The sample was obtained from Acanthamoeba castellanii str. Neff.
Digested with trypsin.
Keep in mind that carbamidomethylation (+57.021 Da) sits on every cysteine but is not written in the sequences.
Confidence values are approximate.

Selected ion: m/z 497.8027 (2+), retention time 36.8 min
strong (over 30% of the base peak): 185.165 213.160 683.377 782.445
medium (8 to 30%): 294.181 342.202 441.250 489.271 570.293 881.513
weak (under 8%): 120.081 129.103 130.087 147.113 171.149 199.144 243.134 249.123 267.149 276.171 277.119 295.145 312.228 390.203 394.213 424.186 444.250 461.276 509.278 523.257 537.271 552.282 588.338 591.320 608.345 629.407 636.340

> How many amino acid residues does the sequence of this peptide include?
8 residues in total.

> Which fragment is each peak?
147.113 y1 +K, 294.181 y2 +F, 441.250 y3 +F, 570.293 y4 +E, 683.377 y5 +L, 782.445 y6 +V, 881.513 y7 +V, 213.160 b2 +LV, 312.228 b3 +V, 129.103 y1-H2O, 130.087 y1-NH3, 276.171 y2-H2O, 552.282 y4-H2O, 185.165 a2, 171.149 VV-CO internal, 199.144 VV internal, 243.134 LE internal, 249.123 EF-CO internal, 267.149 FF-CO internal, 277.119 EF internal, 295.145 FF internal, 342.202 VLE internal, 390.203 LEF internal, 424.186 EFF internal, 489.271 VLEF internal, 537.271 LEFF internal, 120.081 imm. F

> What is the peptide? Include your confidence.
LVVLEFFK
Assignment confidence: 0.99

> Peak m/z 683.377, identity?
The signal at m/z 683.377 corresponds to y5, namely the last 5 residues (LEFFK), charge 1+.